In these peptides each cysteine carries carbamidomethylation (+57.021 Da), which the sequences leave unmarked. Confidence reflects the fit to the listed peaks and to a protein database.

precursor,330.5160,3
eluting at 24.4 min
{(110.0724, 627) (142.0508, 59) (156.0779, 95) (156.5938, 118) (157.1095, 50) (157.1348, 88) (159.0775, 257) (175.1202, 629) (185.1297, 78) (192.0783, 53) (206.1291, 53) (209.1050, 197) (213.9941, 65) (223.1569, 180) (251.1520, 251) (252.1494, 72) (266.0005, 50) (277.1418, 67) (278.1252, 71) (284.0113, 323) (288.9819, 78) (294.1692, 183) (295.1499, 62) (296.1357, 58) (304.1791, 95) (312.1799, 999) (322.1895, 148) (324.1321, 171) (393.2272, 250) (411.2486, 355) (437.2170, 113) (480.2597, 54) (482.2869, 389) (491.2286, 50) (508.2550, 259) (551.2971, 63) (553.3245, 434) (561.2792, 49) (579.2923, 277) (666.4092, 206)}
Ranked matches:
#1 N[Deamidated]AHLAAVHR: 0.99
Mods: deamidation on N1; Formula: C42H68N16O12; Intensity explained: 87%; Cleavages seen: 6 of 8; Taxon: Homo sapiens; Precursor neutral mass: 988.526 Da; Order not shown by the fragments: N1-H3
Annotated peaks: 175.1202 y1 +R, 312.1799 y2 +H, 156.5938 y2(2+), 411.2486 y3 +V, 206.1291 y3(2+), 482.2869 y4 +A, 553.3245 y5 +A, 666.4092 y6 +L, 324.1321 b3 +N[Deamidated]AH, 437.2170 b4 +L, 508.2550 b5 +A, 579.2923 b6 +A, 157.1095 y1-H2O, 294.1692 y2-H2O, 295.1499 y2-NH3, 491.2286 b5-NH3, 561.2792 b6-H2O, 159.0775 a2, 296.1357 a3, 480.2597 a5, 551.2971 a6, 157.1348 internal-LA-CO, 185.1297 internal-LA, 209.1050 internal-AH, 223.1569 internal-HL-CO, 251.1520 internal-HL, 322.1895 internal-AHL, 393.2272 internal-AHLA, 110.0724 H immonium

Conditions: The sample is from Homo sapiens. For these spectra the fragmentation method was HCD.